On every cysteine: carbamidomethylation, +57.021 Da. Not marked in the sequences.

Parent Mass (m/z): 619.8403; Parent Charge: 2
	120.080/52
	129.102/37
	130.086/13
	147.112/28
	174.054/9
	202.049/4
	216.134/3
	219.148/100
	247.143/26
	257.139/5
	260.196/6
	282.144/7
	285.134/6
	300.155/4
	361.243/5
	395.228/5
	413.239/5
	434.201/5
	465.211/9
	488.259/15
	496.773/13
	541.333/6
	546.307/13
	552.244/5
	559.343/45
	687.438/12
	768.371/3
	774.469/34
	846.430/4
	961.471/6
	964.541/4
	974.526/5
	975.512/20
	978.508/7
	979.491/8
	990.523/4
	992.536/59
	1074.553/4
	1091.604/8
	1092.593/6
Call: FVW(diox)SKPTTIK 0.90
Calculated monoisotopic mass: 1237.6707 Da
Precursor error: -3.7 ppm
Bonds covered: 8 of 9
Protein: Multifunctional fusion protein (secDF, A5FHP4)
Protein positions: 343-352
Taxon: Flavobacterium johnsoniae
Observed mass: 1237.666 Da
Assignments:
- y1, 147.112
- y2, 260.196
- y3, 361.243
- y5, 559.343
- y6, 687.438
- y7, 774.469
- y8, 992.536
- y8^2+, 496.773
- y9, 1091.604
- y9^2+, 546.307
- b2, 247.143
- b3, 465.211
- b4, 552.244
- b8, 979.491
- y1-H2O, 129.102
- y1-NH3, 130.086
- y5-H2O, 541.333
- y8-H2O, 974.526
- y8-NH3, 975.512
- y8-NH3^2+, 488.259
- b8-H2O, 961.471
- b9-H2O, 1074.553
- a2, 219.148
- SK internal, 216.134
- PTT-H2O internal, 282.144
- PTT internal, 300.155
- PTTI internal, 413.239
- W(diox)SK internal, 434.201
- imm. F, 120.080

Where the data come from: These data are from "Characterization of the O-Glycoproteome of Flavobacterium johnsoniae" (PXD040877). Species of origin: Flavobacterium johnsoniae UW101. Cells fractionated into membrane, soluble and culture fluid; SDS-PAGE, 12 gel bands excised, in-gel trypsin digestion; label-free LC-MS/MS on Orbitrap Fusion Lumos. The proteins underwent trypsin digestion. Instrument = Orbitrap Fusion Lumos.